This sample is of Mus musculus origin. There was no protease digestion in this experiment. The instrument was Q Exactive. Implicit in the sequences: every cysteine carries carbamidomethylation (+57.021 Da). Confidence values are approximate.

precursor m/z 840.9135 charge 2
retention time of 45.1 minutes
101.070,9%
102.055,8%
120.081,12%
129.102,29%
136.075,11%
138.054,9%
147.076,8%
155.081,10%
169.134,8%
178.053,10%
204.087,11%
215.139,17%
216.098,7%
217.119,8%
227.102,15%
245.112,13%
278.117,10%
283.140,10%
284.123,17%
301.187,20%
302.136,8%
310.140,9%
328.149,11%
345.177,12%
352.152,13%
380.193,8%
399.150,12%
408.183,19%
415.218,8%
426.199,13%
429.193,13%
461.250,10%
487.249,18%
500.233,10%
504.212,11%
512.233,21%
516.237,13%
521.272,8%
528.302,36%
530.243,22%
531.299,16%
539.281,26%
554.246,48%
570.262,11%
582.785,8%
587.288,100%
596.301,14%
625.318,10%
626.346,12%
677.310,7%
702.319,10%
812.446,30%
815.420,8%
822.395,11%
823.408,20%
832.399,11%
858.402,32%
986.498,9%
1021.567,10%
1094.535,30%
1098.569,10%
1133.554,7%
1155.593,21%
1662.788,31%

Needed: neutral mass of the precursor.
Applying (m/z − 1.00728) × 2 yields 1679.812 Da.

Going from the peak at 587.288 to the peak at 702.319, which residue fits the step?
Delta = 115.031; match: aspartate (D) (residue mass 115.027).

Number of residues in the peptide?
15 amino acid residues.

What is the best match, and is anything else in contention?
[+42.0106]-TTTTTFKGVDPNSRN, 0.99

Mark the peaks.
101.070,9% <none>
102.055,8% <none>
120.081,12% <Imm-F>
129.102,29% <none>
136.075,11% <none>
138.054,9% <none>
147.076,8% <none>
155.081,10% <none>
169.134,8% <none>
178.053,10% <none>
204.087,11% <none>
215.139,17% <none>
216.098,7% <none>
217.119,8% <a2>
227.102,15% <b2-H2O>
245.112,13% <b2>
278.117,10% <none>
283.140,10% <none>
284.123,17% <none>
301.187,20% <none>
302.136,8% <none>
310.140,9% <none>
328.149,11% <b3-H2O>
345.177,12% <none>
352.152,13% <none>
380.193,8% <none>
399.150,12% <none>
408.183,19% <none>
415.218,8% <none>
426.199,13% <internal VDPN>
429.193,13% <b4-H2O>
461.250,10% <none>
487.249,18% <none>
500.233,10% <none>
504.212,11% <none>
512.233,21% <none>
516.237,13% <none>
521.272,8% <none>
528.302,36% <none>
530.243,22% <b5-H2O>
531.299,16% <none>
539.281,26% <none>
554.246,48% <none>
570.262,11% <y5-NH3>
582.785,8% <none>
587.288,100% <y5>
596.301,14% <b11^2>
625.318,10% <none>
626.346,12% <none>
677.310,7% <b6-H2O>
702.319,10% <y6>
812.446,30% <none>
815.420,8% <none>
822.395,11% <none>
823.408,20% <b7>
832.399,11% <prec-NH3^2>
858.402,32% <y8>
986.498,9% <y9>
1021.567,10% <none>
1094.535,30% <b10>
1098.569,10% <none>
1133.554,7% <y10>
1155.593,21% <none>
1662.788,31% <none>

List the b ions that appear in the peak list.
b2, b7, b10 and b11.

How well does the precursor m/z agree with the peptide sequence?
The theoretical value, m/z 840.9130, yields a relative error of +0.6 ppm.